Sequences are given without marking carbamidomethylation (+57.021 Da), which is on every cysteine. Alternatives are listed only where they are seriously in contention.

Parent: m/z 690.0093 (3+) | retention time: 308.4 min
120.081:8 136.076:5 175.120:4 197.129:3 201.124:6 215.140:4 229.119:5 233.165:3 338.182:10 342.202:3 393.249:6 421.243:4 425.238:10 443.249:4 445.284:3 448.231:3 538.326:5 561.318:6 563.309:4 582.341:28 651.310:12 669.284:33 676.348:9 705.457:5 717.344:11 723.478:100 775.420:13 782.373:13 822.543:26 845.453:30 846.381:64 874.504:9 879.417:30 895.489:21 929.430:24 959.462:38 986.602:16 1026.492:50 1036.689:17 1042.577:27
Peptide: GLDHEVIDFLFLSEDYR, 99%
Chemical formula: C95H138N22O30
Precursor mass error: +5.4 ppm
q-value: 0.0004
Source protein: Nucleolar protein 10 (BN1205_050560, A0A0F7URF4)
Location: 100-116
Taxon: Toxoplasma gondii
Precursor neutral mass: 2067.006 Da
Order not shown by the fragments: G1-V6, I7-D8, S13-D15
Peak labels: imm F 120.081, imm Y 136.076, y1 175.120, y2 338.182, internal-EVI 342.202, b6 651.310, y5 669.284, y6 782.373, b8 879.417, y7 929.430, b9 1026.492

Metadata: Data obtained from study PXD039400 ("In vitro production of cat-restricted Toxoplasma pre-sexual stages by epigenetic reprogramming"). The study covers Homo sapiens and Toxoplasma gondii RH. Recorded for this sample: strain: RH AP2XII-1 mAID / AP2XI-2 mAID; material: infected human foreskin fibroblast cells; genotype: AP2XII-1 and AP2XI-2 conditional double knockdown (auxin-inducible degron); treatment: indole-3-acetic acid (AP2 depletion); time: 48 h; medium: DMEM with 10% fetal bovine serum. Digestion of the proteins employed trypsin. The instrument used was Q Exactive HF.